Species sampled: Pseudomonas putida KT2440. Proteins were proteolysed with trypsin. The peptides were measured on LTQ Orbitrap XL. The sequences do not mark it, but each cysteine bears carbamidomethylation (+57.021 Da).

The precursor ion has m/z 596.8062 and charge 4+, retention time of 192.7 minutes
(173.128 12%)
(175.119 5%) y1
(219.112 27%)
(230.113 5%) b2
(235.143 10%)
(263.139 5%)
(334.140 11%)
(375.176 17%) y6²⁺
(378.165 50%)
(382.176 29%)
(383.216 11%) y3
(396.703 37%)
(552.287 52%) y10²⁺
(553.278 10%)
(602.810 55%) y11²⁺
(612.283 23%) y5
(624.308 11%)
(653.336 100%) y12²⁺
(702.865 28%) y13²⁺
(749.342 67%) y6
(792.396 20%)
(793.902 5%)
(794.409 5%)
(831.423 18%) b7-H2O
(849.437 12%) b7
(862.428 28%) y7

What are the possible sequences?
QTLLYTEMVTTGALLHNDAHR
Estimated confidence: 0.99

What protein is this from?
tRNA-dihydrouridine(20/20a) synthase (dusA, Q88KX0), residues 43 to 63.

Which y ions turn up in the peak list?
y1, y3, y5, y6, y7, y10, y11, y12 and y13.

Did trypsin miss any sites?
No site was missed.